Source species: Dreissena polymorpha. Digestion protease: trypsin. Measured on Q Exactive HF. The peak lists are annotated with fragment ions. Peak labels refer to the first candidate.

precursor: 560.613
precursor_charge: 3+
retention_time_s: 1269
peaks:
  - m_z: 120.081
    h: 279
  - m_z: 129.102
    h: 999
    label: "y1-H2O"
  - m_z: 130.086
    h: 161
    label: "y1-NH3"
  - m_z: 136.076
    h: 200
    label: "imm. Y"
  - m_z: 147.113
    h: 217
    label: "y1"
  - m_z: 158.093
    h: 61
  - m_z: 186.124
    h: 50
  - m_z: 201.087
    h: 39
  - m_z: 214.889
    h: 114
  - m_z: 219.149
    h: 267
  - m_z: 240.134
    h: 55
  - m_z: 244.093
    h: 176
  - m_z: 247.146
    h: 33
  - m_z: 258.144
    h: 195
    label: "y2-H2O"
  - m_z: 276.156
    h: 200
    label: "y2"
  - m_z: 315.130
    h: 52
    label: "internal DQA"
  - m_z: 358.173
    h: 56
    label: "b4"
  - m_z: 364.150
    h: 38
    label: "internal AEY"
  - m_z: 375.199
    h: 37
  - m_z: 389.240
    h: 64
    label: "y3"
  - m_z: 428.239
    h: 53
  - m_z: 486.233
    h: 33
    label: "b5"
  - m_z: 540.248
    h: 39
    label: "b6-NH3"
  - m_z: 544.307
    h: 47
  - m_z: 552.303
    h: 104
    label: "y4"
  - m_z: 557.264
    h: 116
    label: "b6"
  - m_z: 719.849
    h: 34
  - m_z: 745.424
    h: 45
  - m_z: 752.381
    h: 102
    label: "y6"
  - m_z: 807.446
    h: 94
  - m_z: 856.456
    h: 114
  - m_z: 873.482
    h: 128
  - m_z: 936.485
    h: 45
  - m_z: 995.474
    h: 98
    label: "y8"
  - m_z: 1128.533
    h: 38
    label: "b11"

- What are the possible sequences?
  GGKDQAKNEAEYIEK
Confidence: very strong, 99%
Lower-ranked matches: none

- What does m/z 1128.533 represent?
  The peak at m/z 1128.533 comes from b11, that is, the first 11 residues (GGKDQAKNEAE), charge 1+.

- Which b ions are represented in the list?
  b4, b5, b6 and b11.

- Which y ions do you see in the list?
  y1, y2, y3, y4, y6 and y8.